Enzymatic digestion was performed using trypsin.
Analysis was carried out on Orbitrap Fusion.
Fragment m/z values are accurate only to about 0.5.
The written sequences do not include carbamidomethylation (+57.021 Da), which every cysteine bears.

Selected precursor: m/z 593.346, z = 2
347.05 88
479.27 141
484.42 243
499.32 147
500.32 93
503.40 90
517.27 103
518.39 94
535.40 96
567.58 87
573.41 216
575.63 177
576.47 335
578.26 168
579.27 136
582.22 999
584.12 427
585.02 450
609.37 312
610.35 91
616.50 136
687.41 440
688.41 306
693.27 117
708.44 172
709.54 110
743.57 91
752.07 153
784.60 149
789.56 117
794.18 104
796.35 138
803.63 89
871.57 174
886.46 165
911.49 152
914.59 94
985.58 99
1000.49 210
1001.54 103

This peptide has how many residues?
The peptide is 12 residues long.

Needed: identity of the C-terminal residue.
It is lysine (K).

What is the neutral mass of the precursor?
The calculation (m/z − 1.00728) × 2 returns 1184.677 Da.

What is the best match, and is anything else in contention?
ISANIAVAVAEK (99%)

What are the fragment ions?
687.41  y(7)
584.12  parent-H2O(2+)
499.32  b(5)
616.50  y(6)
517.27  y(5)
985.58  y(10)
914.59  y(9)
347.05  y(3)

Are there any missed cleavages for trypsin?
Missed cleavages: none.

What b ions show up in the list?
b5.

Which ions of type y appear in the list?
y3, y5, y6, y7, y9 and y10.

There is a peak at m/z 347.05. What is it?
m/z 347.05 is assigned as y(3), that is, the last 3 residues (AEK), charge 1+.